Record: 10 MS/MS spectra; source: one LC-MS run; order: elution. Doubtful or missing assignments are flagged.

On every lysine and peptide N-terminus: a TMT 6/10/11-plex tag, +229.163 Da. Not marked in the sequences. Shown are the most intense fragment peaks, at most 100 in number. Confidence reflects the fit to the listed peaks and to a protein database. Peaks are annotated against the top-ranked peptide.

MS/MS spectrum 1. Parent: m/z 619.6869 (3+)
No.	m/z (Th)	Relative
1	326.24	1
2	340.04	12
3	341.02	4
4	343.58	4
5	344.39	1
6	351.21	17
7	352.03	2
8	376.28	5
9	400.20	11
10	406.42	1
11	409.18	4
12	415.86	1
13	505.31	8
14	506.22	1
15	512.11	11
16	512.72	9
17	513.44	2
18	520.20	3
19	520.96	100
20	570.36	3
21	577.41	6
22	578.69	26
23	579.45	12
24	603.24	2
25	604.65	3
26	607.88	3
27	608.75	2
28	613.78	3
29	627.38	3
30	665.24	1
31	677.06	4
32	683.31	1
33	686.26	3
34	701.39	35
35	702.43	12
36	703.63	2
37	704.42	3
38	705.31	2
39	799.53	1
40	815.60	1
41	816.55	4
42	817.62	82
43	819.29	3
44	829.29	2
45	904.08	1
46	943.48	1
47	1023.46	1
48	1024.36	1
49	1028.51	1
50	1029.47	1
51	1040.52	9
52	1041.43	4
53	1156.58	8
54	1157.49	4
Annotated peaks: y1 at 376.28 | y2 at 505.31 | y4 at 701.39 | y4++ at 351.21 | y6 at 943.48 | y7 at 1040.52 | y7++ at 520.96 | y8++ at 577.41 | b5 at 704.42 | b6 at 817.62 | b6++ at 409.18 | b8 at 1028.51 | b9 at 1156.58 | b9++ at 578.69 | b10++ at 627.38 | b11++ at 677.06 | b5-H2O at 686.26 | b6-H2O++ at 400.20 | y7-H2O++ or y7-NH3++ at 512.11 | prec-H2O+++ at 613.78 | y2 iso1 at 506.22 | y4 iso1 at 702.43 | b8 iso1 at 1029.47 | y7 iso1 at 1041.43 | b9 iso1 at 1157.49
Candidate: SSQATLPNQPVEK [confident, 99%]
PTMs: only the fixed ones; Precursor error: -1.1 ppm

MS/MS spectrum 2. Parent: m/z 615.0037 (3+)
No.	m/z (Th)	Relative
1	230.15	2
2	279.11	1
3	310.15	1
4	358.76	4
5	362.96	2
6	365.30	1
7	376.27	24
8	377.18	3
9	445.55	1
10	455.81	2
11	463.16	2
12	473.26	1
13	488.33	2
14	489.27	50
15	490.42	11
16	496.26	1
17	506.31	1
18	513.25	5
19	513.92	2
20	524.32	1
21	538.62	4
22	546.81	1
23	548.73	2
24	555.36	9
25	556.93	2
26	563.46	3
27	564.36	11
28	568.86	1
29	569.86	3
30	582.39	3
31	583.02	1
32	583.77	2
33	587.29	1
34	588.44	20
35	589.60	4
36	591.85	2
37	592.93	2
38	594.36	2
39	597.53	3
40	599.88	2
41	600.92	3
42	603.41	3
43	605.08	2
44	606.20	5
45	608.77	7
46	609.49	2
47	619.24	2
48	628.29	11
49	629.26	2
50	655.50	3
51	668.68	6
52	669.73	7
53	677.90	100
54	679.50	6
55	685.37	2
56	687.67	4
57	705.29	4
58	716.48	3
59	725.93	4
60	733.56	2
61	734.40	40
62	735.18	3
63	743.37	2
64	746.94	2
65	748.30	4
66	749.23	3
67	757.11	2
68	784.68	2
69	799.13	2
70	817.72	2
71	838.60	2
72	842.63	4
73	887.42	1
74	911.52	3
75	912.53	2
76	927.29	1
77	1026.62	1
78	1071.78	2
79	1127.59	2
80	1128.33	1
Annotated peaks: y1 at 376.27 | y2 at 489.27 | y3 at 588.44 | y4 at 716.48 | b4 at 748.30 | b5 at 911.52 | b7 at 1127.59 | b7++ at 564.36 | b8++ at 628.29 | b9++ at 677.90 | b10++ at 734.40 | b7-H2O++ at 555.36 | y1 iso1 at 377.18 | y2 iso1 at 490.42 | y3 iso1 at 589.60
Candidate: QN(+0.98)QFYDTQVIK [fairly confident, 90%]
PTMs: deamidation on N2; Precursor error: -2.0 ppm

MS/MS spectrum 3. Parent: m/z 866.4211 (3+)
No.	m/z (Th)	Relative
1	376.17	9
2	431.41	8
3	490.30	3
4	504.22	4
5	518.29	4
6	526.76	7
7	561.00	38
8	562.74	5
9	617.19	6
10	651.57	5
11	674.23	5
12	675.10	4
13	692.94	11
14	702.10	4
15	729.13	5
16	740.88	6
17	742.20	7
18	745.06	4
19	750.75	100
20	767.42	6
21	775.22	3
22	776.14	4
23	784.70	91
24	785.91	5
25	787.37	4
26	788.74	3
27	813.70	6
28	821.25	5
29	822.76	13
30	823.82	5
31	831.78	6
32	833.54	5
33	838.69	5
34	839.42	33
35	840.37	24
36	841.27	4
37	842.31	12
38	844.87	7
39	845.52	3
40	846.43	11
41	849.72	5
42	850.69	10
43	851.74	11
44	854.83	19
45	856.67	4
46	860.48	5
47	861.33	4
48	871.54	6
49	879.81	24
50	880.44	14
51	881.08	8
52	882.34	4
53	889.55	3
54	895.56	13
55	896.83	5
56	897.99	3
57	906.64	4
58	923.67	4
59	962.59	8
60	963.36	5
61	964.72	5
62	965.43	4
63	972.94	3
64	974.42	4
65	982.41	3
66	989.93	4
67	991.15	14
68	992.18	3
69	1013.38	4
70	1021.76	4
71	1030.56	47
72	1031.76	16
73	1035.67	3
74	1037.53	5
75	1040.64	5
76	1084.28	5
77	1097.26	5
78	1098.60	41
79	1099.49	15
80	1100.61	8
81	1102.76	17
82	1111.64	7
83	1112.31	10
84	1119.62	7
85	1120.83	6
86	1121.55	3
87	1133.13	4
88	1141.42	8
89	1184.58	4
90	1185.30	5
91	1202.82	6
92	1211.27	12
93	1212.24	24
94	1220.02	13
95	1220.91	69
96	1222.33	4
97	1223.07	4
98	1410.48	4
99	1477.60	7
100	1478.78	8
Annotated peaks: y1 at 376.17 | y2 at 504.22 | y5 at 839.42 | y8++ at 561.00 | y12++ at 784.70 | y13++ at 842.31 | y15++ at 962.59 | y16++ at 991.15 | y17++ at 1040.64 | y19++ at 1141.42 | b3 at 518.29 | b5 at 674.23 | b6 at 787.37 | b8 at 1030.56 | b12 at 1477.60 | b15++ at 879.81 | a3 at 490.30 | b8 iso1 at 1031.76
Candidate: SNSVGIQDAFNDGSDSTFQK + a sodium ion in place of a proton (+21.982 Da) (site open) [fairly confident, 90%]

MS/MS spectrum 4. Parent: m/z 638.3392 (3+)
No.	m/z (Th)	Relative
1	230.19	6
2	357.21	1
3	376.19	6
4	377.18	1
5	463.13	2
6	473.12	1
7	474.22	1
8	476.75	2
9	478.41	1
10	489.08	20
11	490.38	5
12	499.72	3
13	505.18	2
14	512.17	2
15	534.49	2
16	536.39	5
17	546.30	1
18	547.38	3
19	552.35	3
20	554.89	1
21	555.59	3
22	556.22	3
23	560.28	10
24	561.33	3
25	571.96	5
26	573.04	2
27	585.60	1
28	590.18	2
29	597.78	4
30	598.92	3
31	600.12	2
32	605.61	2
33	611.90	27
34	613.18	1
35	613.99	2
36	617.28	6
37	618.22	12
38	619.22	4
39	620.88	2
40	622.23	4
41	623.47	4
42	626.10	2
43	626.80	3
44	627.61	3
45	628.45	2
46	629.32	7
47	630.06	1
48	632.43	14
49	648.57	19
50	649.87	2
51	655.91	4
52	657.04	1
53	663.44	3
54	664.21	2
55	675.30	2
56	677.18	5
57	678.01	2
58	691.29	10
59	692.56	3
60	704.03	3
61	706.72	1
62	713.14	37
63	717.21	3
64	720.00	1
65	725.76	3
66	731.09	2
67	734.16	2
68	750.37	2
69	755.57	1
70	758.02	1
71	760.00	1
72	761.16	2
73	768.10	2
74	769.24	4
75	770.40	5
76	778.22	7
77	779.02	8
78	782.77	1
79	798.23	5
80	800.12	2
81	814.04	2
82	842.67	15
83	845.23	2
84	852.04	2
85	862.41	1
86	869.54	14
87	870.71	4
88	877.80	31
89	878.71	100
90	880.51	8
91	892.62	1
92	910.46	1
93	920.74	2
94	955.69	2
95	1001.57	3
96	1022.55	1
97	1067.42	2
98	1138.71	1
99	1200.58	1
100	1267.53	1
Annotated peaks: y1 at 376.19 | y3 at 560.28 | y4 at 691.29 | y9++ at 648.57 | y10++ at 713.14 | y11++ at 770.40 | y12++ at 814.04 | b3 at 489.08 | b4 at 618.22 | b5 at 717.21 | b8++ at 536.39 | b9++ at 611.90 | b11++ at 725.76 | prec-H2O+++ at 632.43 | y1 iso1 at 377.18 | y3 iso1 at 561.33 | b4 iso1 at 619.22
Candidate: GSDEVQILEMPSK, carrying a sodium ion in place of a proton (+21.982 Da) at an undetermined site [fairly confident, 90%]

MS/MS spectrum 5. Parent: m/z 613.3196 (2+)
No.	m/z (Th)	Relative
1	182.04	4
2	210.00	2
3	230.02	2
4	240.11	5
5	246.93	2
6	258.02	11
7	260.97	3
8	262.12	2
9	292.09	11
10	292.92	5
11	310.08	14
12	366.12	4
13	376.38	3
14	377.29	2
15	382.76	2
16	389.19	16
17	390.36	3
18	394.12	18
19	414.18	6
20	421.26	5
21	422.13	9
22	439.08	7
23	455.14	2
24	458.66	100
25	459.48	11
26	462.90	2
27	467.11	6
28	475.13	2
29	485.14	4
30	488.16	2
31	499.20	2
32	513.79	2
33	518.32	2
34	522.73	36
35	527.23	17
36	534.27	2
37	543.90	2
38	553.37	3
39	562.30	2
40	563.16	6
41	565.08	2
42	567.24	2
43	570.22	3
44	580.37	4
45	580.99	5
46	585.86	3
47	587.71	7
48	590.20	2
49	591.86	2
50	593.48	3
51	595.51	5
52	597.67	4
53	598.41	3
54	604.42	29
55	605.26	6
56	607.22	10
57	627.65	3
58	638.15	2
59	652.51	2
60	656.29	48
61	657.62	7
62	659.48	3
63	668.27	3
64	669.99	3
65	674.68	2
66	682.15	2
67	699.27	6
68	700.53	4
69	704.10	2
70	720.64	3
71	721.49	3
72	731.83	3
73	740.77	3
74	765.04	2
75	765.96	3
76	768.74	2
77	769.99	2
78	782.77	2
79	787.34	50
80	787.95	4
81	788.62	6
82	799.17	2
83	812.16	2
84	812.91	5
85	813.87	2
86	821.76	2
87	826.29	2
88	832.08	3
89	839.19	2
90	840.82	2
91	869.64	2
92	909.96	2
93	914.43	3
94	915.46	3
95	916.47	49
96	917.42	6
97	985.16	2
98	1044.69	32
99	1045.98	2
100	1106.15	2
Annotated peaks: y1 at 182.04 | y2 at 310.08 | y3 at 439.08 | y4 at 570.22 | y5 at 699.27 | b2 at 414.18 | b3 at 527.23 | b4 at 656.29 | b5 at 787.34 | b6 at 916.47 | b7 at 1044.69 | y2-H2O at 292.09 | y3-NH3 at 422.13 | prec-H2O++ at 604.42 | b6 iso1 at 917.42
Candidate: AILEMEQY [confident, 99%]
PTMs: only the fixed ones; Precursor error: -1.4 ppm

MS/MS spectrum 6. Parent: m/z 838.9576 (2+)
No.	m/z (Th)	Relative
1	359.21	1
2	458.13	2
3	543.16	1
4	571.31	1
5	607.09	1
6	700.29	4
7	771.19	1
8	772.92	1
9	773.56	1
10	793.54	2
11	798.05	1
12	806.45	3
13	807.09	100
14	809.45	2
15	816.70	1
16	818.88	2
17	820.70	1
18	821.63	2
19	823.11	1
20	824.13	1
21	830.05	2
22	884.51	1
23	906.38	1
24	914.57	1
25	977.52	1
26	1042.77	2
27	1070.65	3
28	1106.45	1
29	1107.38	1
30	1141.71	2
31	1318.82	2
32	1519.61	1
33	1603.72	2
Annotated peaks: y12 at 1318.82 | b2 at 458.13 | b4 at 700.29 | b6 at 884.51 | b8 at 1070.65 | prec-H2O++ at 830.05
Candidate: EVLEALGEVM(+15.99)VSR [fairly confident, 90%]
PTMs: oxidation on M10; Precursor error: -0.7 ppm

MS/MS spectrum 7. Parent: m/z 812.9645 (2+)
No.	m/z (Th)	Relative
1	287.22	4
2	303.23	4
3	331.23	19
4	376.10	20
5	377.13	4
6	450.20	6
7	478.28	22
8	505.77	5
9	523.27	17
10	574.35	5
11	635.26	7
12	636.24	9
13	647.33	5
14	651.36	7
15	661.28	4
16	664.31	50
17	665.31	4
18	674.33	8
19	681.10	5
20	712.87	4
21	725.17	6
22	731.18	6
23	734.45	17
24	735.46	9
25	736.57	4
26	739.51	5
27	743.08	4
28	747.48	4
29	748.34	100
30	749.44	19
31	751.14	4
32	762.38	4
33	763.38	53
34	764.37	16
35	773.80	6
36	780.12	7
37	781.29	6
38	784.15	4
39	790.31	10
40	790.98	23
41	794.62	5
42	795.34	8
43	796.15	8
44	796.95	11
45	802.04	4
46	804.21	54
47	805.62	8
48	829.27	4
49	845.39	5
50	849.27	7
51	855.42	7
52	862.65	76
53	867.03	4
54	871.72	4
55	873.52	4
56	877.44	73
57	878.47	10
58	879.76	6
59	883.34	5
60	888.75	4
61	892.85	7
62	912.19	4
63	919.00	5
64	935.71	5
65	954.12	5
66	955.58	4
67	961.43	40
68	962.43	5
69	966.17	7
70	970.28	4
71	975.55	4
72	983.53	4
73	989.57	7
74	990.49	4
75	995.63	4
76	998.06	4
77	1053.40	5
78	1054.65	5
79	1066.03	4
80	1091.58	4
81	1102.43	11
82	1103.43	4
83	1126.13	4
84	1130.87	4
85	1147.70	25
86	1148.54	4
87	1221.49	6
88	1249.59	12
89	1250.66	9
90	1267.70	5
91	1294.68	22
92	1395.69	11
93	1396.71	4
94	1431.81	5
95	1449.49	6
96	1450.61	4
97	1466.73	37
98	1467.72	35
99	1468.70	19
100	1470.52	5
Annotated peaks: y1 at 376.10 | y2 at 523.27 | y3 at 651.36 | y4 at 748.34 | y5 at 862.65 | y6 at 961.43 | y7 at 1147.70 | y8 at 1294.68 | b1 at 331.23 | b2 at 478.28 | b3 at 664.31 | b4 at 763.38 | b5 at 877.44 | b7 at 1102.43 | b8 at 1249.59 | y5-NH3 at 845.39 | a1 at 303.23 | a2 at 450.20 | a3 at 636.24 | prec-H2O++ at 804.21 | y1 iso1 at 377.13 | b3 iso1 at 665.31 | y4 iso1 at 749.44 | b4 iso1 at 764.37 | b5 iso1 at 878.47 | y6 iso1 at 962.43 | b7 iso1 at 1103.43 | y7 iso1 at 1148.54 | b8 iso1 at 1250.66
Candidate: TFWVNPQFK [confident, 99%]
PTMs: only the fixed ones; Precursor error: -2.1 ppm

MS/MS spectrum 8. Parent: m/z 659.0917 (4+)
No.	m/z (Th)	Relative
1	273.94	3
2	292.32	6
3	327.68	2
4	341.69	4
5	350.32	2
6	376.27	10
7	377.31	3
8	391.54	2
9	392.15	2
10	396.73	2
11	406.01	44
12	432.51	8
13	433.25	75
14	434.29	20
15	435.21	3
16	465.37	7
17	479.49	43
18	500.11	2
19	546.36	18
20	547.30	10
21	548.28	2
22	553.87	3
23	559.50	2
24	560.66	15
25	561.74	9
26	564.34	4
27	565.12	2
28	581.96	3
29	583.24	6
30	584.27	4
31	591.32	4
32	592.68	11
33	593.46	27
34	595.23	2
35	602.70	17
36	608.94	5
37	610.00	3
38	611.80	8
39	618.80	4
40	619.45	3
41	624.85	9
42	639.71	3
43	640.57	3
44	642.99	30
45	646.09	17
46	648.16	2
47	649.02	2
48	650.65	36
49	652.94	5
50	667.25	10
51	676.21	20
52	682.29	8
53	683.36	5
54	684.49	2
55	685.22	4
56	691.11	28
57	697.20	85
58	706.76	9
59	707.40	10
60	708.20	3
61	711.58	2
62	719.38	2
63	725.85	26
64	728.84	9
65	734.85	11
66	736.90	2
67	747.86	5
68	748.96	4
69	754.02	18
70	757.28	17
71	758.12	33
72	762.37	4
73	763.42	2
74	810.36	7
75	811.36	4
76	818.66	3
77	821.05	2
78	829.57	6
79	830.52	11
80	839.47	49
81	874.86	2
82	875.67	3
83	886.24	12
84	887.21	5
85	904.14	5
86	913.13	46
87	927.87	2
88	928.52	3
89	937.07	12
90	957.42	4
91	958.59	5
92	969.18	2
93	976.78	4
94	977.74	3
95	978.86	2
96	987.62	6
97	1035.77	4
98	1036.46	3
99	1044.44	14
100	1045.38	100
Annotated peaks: none made
Candidate: unknown

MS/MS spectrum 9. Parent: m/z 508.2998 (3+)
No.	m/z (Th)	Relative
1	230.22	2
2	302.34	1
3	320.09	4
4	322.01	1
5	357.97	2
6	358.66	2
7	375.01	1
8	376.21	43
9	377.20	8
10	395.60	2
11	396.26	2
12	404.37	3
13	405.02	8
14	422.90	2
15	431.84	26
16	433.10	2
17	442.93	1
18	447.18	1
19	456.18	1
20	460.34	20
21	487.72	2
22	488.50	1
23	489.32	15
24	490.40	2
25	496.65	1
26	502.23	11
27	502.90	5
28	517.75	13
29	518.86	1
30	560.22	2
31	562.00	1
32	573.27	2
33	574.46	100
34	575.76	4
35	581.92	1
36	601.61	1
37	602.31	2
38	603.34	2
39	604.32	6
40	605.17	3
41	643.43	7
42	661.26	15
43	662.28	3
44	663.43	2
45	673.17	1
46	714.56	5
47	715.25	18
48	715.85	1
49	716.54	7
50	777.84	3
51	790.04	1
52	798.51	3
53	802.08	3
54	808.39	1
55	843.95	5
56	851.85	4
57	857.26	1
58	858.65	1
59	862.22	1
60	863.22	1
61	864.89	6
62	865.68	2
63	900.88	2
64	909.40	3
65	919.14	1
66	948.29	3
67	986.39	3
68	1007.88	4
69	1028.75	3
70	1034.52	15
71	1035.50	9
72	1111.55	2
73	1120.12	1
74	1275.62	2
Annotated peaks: y1 at 376.21 | y2 at 489.32 | y3 at 604.32 | y4 at 661.26 | y5 at 808.39 | y5++ at 405.02 | y8++ at 575.76 | b4 at 602.31 | b5 at 715.25 | b6++ at 431.84 | b7++ at 460.34 | b8 at 1034.52 | b8++ at 517.75 | b9++ at 574.46 | y4-H2O at 643.43 | prec-H2O+++ at 502.23 | y1 iso1 at 377.20 | y2 iso1 at 490.40 | y3 iso1 at 605.17 | y4 iso1 at 662.28 | b8 iso1 at 1035.50
Candidate: SGLDIFGDLK [confident, 99%]
PTMs: only the fixed ones; Precursor error: -2.1 ppm

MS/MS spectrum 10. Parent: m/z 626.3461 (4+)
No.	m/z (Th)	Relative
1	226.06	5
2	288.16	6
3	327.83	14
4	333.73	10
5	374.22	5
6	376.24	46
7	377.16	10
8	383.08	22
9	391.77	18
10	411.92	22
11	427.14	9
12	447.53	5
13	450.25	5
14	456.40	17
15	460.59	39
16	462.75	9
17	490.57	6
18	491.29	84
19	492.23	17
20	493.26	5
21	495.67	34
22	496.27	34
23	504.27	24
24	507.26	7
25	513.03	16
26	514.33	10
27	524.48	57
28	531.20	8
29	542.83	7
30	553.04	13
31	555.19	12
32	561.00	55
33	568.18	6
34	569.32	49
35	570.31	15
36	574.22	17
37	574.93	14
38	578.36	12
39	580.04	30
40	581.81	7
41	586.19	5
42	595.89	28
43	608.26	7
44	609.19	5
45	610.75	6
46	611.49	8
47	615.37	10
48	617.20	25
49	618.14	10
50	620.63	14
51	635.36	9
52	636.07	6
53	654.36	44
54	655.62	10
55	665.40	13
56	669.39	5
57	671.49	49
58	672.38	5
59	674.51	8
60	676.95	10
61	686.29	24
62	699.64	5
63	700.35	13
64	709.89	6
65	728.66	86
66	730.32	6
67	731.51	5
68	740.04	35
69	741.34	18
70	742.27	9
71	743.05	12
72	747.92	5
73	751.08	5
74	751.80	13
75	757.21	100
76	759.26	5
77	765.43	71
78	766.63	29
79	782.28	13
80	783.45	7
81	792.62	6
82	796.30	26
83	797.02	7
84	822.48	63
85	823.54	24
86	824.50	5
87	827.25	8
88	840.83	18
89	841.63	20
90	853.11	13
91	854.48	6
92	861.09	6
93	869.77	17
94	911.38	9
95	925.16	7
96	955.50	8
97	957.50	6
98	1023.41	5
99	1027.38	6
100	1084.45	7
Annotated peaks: y1 at 376.24 | y2 at 491.29 | y3 at 654.36 | y3++ at 327.83 | y4 at 782.28 | y4++ at 391.77 | y5 at 911.38 | y7++ at 578.36 | y10++ at 728.66 | y11++ at 757.21 | y13++ at 840.83 | b3 at 569.32 | b5 at 765.43 | b6 at 822.48 | b9++ at 524.48 | b10++ at 553.04 | b12++ at 674.51 | b13++ at 740.04 | b12-H2O++ at 665.40 | y5++ or b2 at 456.40 | y1 iso1 at 377.16 | y2 iso1 at 492.23 | b3 iso1 at 570.31 | b5 iso1 at 766.63 | y4 iso1 at 783.45 | b6 iso1 at 823.54
Candidate: LILPVGPAGGN(+0.98)QMLEQYDK [fairly confident, 85%]; else LILPVGPAGGNQ(+0.98)MLEQYDK [doubtful, 10%]
These differ only in where the modification sits.
PTMs: deamidation on N11; Precursor error: -2.1 ppm

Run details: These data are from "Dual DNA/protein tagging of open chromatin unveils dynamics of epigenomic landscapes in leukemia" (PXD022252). The biological source of the sample is Homo sapiens. Conditions of this sample: material: nuclear lysate; extract: streptavidin enrichment of biotin-tagged chromatin proteins. Peptides were produced with trypsin as the protease. Instrument: LTQ Orbitrap (fragmentation by CID). Expect fragment mass errors of up to 0.5 m/z.